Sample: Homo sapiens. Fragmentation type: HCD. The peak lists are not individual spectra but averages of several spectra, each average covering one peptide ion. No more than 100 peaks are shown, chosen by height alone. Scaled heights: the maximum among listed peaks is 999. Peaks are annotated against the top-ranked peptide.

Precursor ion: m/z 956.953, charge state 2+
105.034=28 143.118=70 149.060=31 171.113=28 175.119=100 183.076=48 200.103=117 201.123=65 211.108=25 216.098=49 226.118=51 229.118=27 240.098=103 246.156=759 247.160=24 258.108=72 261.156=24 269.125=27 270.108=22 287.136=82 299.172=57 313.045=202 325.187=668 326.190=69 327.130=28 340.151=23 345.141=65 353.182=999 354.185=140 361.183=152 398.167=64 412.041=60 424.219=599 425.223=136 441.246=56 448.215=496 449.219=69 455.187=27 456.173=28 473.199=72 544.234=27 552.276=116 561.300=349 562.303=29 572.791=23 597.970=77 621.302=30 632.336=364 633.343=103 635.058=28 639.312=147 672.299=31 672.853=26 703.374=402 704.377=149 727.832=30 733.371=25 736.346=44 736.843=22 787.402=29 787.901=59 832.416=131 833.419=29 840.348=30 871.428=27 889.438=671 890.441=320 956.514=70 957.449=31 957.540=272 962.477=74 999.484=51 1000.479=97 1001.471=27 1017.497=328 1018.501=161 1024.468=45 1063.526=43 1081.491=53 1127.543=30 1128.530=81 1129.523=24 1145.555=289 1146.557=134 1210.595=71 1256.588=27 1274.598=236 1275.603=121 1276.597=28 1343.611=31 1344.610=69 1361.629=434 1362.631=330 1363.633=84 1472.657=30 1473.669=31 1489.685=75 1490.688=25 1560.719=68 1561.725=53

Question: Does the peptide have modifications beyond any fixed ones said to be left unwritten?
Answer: Yes. What should be reported: cyclisation to pyroglutamate on E1.

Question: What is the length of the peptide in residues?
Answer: Peptide length = 19 residues.

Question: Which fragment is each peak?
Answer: 175.119 y1+; 246.156 y2+; 361.183 y3+; 448.215 y4+; 561.300 y5+; 632.336 y6+; 703.374 y7+; 832.416 y8+; 889.438 y9+; 1017.497 y10+; 1145.555 y11+; 1274.598 y12+; 1361.629 y13+; 1489.685 y14+; 1560.719 y15+; 183.076 b2+; 353.182 b4+; 424.219 b5+; 552.276 b6+; 639.312 b7+; 1024.468 b10+; 1081.491 b11+; 871.428 y9-H2O+; 999.484 y10-H2O+; 1127.543 y11-H2O+; 1128.530 y11-NH3+; 1256.588 y12-H2O+; 1343.611 y13-H2O+; 1344.610 y13-NH3+; 1472.657 y14-NH3+; 736.346 y14-H2O++; 621.302 b7-H2O+; 226.118 a3+; 325.187 a4+; 143.118 int. AV-CO; 171.113 int. AV; 200.103 int. AQ; 201.123 int. LS; 216.098 int. QS; 240.098 int. EQ-H2O; 258.108 int. EQ; 269.125 int. AQS-H2O; 287.136 int. AQS; 299.172 int. VAQ; 327.130 int. QSE-H2O; 345.141 int. QSE; 473.199 int. QSEQ; 247.160 y2+ isotope; 326.190 a4+ isotope; 354.185 b4+ isotope; 425.223 b5+ isotope; 449.219 y4+ isotope; 562.303 y5+ isotope; 633.343 y6+ isotope; 704.377 y7+ isotope; 736.843 y14-H2O++ isotope; 833.419 y8+ isotope; 890.441 y9+ isotope; 1018.501 y10+ isotope; 1129.523 y11-NH3+ isotope; 1146.557 y11+ isotope; 1275.603 y12+ isotope; 1276.597 y12+ 2nd isotope; 1362.631 y13+ isotope; 1363.633 y13+ 2nd isotope; 1473.669 y14-NH3+ isotope; 1490.688 y14+ isotope; 1561.725 y15+ isotope

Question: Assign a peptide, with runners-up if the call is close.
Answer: E(pyro)AAVAQSEQQGEAALSDAR (confidence 99%)

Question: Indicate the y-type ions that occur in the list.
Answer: y1, y2, y3, y4, y5, y6, y7, y8, y9, y10, y11, y12, y13, y14 and y15.

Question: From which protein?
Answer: Keratin, type II cuticular Hb3 (KRT83, P78385), residues 352 to 370; it is shared, with other genes numbering 3.

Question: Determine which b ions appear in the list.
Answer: b2, b4, b5, b6, b7, b10 and b11.